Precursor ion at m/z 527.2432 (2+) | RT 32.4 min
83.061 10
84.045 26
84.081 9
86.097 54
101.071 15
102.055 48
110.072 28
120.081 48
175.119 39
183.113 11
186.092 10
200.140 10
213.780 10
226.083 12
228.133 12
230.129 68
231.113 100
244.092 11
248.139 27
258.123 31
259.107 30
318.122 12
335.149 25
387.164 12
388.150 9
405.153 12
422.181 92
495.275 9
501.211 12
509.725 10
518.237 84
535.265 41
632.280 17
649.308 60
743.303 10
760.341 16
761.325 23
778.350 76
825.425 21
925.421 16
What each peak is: 84.045 imm E-H2O, 86.097 imm L/I, 101.071 a1, 102.055 imm E, 120.081 imm F, 175.119 y1, 200.140 internal NL-CO, 226.083 internal EN-H2O, 228.133 internal NL, 244.092 internal EN, 248.139 a2, 258.123 b2-H2O, 259.107 b2-NH3, 318.122 y2-NH3, 335.149 y2, 387.164 b3-H2O, 388.150 b3-NH3, 405.153 y3-NH3, 422.181 y3, 501.211 b4-H2O, 518.237 precursor-H2O++, 535.265 y4, 632.280 y5-NH3, 649.308 y5, 760.341 y6-H2O, 761.325 y6-NH3, 778.350 y6, 925.421 y7
Call: QFENLSC[Carbamidomethyl]R [99%]
Modifications: carbamidomethylation on C7
Chemical formula: C43H68N14O15S
Monoisotopic mass: 1052.4709 Da
Precursor error: +0.9 ppm
Cleavages seen: 7 of 7
Source protein: Uncharacterized protein (DPMN_031324, A0A9D4RH80)
Organism: Dreissena polymorpha
Precursor neutral mass: 1052.472 Da

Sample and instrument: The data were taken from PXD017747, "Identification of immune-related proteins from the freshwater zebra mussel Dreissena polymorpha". This sample is of Dreissena polymorpha origin. Proteolytic enzyme: trypsin. Acquisition instrument: Q Exactive HF.